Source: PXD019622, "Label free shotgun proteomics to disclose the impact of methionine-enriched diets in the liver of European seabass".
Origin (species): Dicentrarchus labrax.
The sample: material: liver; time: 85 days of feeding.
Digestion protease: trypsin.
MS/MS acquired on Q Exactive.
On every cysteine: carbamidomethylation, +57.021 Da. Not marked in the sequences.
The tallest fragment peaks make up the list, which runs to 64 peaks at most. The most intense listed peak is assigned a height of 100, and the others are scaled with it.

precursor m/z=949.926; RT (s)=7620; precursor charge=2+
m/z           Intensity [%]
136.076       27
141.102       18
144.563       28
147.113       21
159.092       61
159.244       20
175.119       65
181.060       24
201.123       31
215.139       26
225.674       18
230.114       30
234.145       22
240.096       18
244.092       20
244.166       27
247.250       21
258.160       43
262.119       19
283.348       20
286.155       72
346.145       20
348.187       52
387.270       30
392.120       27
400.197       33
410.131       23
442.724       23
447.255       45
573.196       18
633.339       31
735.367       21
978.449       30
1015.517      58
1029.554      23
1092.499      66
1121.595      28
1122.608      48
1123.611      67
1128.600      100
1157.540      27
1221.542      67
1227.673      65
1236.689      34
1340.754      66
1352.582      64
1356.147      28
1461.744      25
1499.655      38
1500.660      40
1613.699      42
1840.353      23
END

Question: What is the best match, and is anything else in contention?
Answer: VWNFMENSEEMDLVR, probability 99%

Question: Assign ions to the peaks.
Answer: 159.092 = immonium W; 175.119 = y1; 258.160 = a2; 286.155 = b2; 387.270 = y3; 400.197 = b3; 633.339 = y5; 978.449 = y8; 1092.499 = y9; 1221.542 = y10; 1352.582 = y11; 1499.655 = y12; 1500.660 = y12 isotope; 1613.699 = y13

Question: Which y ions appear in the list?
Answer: y1, y3, y5, y8, y9, y10, y11, y12 and y13.